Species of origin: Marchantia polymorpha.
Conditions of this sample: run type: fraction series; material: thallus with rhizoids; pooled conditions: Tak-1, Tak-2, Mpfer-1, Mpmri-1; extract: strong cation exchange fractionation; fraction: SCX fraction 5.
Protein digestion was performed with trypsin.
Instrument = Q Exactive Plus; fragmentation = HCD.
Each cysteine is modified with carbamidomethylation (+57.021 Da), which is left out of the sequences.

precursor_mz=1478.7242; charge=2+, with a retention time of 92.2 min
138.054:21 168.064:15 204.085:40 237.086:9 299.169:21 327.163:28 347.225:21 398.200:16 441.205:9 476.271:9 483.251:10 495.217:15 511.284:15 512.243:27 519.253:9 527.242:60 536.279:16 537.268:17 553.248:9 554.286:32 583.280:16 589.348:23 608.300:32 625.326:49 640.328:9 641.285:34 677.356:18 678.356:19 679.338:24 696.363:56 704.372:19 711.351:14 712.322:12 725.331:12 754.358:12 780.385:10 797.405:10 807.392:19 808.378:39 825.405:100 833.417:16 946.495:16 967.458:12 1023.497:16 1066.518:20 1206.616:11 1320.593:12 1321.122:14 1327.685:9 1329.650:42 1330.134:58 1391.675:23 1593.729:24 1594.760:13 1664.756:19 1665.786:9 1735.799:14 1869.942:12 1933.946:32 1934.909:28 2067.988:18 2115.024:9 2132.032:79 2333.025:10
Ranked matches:
  LANPSAAAEPTPTAASDGQM(ox)LLEDLETVK (99%)
Formula: C125H206N32O48S | Mass error: -1.5 ppm | Explained intensity: 67% | Bonds covered: 18 of 28 | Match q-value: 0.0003 | Species: Marchantia polymorpha
Fragment matches:
299.169	b3
327.163	internal-PSAA
347.225	y3
398.200	internal-PSAAA
476.271	y4
483.251	b5
527.242	internal-PSAAAE
536.279	b6-18
537.268	b6-17
554.286	b6
589.348	y5
608.300	b7-17
625.326	b7
678.356	b8-18
679.338	b8-17
696.363	b8
704.372	y6
797.405	a9
807.392	b9-18
808.378	b9-17
825.405	b9
833.417	y7
946.495	y8
967.458	y18^2+
1023.497	b11
1066.518	y20^2+
1206.616	y10
1321.122	y26-17^2+
1329.650	y26^2+
1391.675	y12
1593.729	y14
1664.756	y15
1735.799	y16
1933.946	y18
2115.024	y20-17
2132.032	y20